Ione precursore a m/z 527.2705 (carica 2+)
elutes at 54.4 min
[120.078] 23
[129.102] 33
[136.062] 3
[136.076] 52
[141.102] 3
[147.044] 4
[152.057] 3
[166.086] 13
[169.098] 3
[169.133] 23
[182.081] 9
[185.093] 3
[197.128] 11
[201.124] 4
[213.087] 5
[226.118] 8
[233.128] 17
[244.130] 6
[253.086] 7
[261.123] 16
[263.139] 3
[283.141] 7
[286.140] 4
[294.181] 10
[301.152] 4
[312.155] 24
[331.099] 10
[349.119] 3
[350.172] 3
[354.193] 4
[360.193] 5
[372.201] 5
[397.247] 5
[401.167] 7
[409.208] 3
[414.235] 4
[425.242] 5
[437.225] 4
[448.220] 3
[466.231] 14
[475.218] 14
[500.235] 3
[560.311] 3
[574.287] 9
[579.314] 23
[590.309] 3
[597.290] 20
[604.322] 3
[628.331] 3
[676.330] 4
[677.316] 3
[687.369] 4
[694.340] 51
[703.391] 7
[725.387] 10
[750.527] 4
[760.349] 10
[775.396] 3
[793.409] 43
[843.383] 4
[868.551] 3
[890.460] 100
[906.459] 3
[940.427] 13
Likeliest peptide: YPVDLGDKF
Posterior probability: 99%
Next best: none found
Error: +8.1 ppm; Bond coverage: 8 of 8; Protein match: DNA-directed RNA polymerases I, II, and III subunit RPABC3 (POLR2H, P52434); Protein positions: 48-56; Organism: Homo sapiens; Residues whose order the peaks leave open: none
What each peak is:
[120.078] 23 ?
[129.102] 33 ?
[136.062] 3 ?
[136.076] 52 Imm-Y
[141.102] 3 ?
[147.044] 4 ?
[152.057] 3 ?
[166.086] 13 y1
[169.098] 3 ?
[169.133] 23 int PV-28
[182.081] 9 ?
[185.093] 3 ?
[197.128] 11 int PV
[201.124] 4 ?
[213.087] 5 ?
[226.118] 8 ?
[233.128] 17 a2
[244.130] 6 int DK
[253.086] 7 ?
[261.123] 16 b2
[263.139] 3 ?
[283.141] 7 ?
[286.140] 4 int DLG
[294.181] 10 y2
[301.152] 4 int GDK
[312.155] 24 int PVD
[331.099] 10 ?
[349.119] 3 ?
[350.172] 3 ?
[354.193] 4 ?
[360.193] 5 b3
[372.201] 5 ?
[397.247] 5 ?
[401.167] 7 int DLGD
[409.208] 3 y3
[414.235] 4 int LGDK
[425.242] 5 int PVDL
[437.225] 4 y8-17(2+)
[448.220] 3 y4-18
[466.231] 14 y4
[475.218] 14 b4
[500.235] 3 ?
[560.311] 3 ?
[574.287] 9 ?
[579.314] 23 y5
[590.309] 3 ?
[597.290] 20 int PVDLGD
[604.322] 3 ?
[628.331] 3 ?
[676.330] 4 y6-18
[677.316] 3 y6-17
[687.369] 4 ?
[694.340] 51 y6
[703.391] 7 ?
[725.387] 10 ?
[750.527] 4 ?
[760.349] 10 b7
[775.396] 3 y7-18
[793.409] 43 y7
[843.383] 4 ?
[868.551] 3 ?
[890.460] 100 y8
[906.459] 3 ?
[940.427] 13 ?

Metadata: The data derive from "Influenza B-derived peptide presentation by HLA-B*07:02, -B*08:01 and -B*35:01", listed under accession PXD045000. The sample was obtained from Homo sapiens. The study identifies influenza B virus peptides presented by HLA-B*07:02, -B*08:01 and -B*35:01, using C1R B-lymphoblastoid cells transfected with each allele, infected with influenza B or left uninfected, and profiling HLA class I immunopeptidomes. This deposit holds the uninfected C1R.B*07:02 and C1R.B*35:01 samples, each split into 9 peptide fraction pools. Experimental condition: strain: C1R.B*35:01; material: B-lymphoblastoid cells; genotype: transfected with HLA-B*35:01; treatment: uninfected; extract: HLA class I peptides immunopurified with W6/32 antibody; fraction: pool 1. The workflow contained no protease digestion step. Source instrument: Q Exactive.